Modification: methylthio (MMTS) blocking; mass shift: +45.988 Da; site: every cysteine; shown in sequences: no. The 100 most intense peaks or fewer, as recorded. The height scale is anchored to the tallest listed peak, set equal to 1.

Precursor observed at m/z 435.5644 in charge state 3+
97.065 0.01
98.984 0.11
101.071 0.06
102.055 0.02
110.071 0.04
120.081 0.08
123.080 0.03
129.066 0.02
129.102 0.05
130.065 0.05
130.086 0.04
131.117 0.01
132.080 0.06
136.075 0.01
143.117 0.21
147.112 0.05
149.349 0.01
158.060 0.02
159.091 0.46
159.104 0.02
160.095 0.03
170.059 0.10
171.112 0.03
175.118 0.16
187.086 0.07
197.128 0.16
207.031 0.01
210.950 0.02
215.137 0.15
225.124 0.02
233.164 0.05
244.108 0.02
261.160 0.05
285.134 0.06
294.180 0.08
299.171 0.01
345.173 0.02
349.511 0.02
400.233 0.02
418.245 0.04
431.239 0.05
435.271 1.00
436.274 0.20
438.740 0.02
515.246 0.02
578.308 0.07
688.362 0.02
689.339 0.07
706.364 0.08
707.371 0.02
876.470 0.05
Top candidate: ELWGLQFHFK, 0.99
Molecular formula: C65H89N15O14 | Precursor error: +0.0 ppm | Bonds covered: 6 of 9 | Protein match: Inorganic phosphate transporter PHO86 (PHO86, P46956) | Residues: 297-306 | Precursor neutral mass: 1303.671 Da
Peak annotations: 147.112 [y1], 294.180 [y2], 431.239 [y3], 578.308 [y4], 706.364 [y5], 876.470 [y7], 438.740 [y7^2], 129.102 [y1-H2O], 130.086 [y1-NH3], 689.339 [y5-NH3], 345.173 [y5-NH3^2], 225.124 [b2-H2O], 102.055 [a1], 215.137 [a2], 143.117 [internal GL-CO], 171.112 [internal GL], 244.108 [internal WG], 285.134 [internal FH], 299.171 [internal GLQ], 101.071 [imm(Q)], 110.071 [imm(H)], 120.081 [imm(F)], 159.091 [imm(W)], 160.095 [imm(W) 13C], 707.371 [y5 13C]

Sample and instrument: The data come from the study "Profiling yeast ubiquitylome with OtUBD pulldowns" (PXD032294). This one is from Saccharomyces cerevisiae. Conditions of this sample: material: whole cell lysate, affinity pulldown eluate; medium: YPD; time: mid-exponential phase. enzyme=trypsin. The data come from Q Exactive.